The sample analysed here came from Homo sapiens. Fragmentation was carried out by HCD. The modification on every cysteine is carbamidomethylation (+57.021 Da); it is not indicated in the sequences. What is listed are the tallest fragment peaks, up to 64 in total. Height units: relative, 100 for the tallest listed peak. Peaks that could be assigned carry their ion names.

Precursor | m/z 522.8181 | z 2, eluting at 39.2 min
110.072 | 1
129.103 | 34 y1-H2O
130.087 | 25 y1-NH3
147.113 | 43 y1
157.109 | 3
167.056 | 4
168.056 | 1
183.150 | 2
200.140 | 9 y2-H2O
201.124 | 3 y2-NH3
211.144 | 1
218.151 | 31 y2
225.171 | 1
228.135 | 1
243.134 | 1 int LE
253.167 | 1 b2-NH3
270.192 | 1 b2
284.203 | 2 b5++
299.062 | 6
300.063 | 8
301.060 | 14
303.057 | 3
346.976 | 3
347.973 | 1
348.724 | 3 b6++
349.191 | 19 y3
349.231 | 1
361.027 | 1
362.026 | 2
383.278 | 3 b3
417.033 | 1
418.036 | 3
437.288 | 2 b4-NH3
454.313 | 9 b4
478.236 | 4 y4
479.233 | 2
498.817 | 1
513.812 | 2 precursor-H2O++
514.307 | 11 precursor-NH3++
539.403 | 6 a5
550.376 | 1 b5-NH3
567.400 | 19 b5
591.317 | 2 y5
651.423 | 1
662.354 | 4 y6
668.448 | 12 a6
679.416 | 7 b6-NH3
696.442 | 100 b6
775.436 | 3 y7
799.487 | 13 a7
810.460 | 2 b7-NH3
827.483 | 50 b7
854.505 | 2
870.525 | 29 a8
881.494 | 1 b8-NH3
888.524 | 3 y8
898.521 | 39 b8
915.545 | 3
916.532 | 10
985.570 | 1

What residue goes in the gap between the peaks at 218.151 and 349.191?
The residue mass of methionine (M) is 131.040, which matches the gap of 131.040.

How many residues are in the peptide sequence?
It has 9 residues.

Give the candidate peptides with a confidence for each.
RLIALEMAK
Probability correct: 99%
Also possible: none

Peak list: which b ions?
b2, b3, b4, b5, b6, b7 and b8.

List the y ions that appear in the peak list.
y1, y2, y3, y4, y5, y6, y7 and y8.